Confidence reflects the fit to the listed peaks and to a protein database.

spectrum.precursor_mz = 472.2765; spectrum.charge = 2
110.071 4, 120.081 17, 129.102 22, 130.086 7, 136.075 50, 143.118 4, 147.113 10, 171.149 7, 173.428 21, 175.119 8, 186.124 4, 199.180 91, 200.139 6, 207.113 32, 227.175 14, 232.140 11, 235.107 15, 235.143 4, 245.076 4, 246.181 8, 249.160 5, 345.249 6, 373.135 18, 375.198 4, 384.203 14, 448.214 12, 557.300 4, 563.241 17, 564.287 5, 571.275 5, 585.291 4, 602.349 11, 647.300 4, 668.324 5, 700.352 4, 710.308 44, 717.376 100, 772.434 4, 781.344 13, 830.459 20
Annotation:
y1-H2O: 129.102
y1-NH3: 130.086
y1: 147.113
a2: 199.180
b2: 227.175
int. DE: 245.076
y2: 246.181
y3: 345.249
int. DEQ: 373.135
y5: 602.349
y6-NH3: 700.352
y6: 717.376
y7: 830.459
Peptide candidates: {"LIDEQVVK": "95%"}
PTMs: none
Matched intensity: 49%
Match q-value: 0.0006
From protein: ATP-dependent zinc metalloprotease FtsH (hflB, A0AA41FFV0)
Position in protein: 567-574
Protein's organism: Enterocloster citroniae
Precursor neutral mass: 942.538 Da
Likely co-fragmented peptide: YAFDTDGR (2+, m/z 472.71): y1 175.119, y2 232.140, b2 235.107, y4 448.214, y5 563.241, y6 710.308, y7 781.344

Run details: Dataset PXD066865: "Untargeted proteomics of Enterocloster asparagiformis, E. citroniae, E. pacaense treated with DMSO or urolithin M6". Recorded for this sample: material: cell lysate; treatment: vehicle (DMSO); time: 4 h. Proteins were digested with trypsin. The spectra were recorded on Orbitrap Fusion.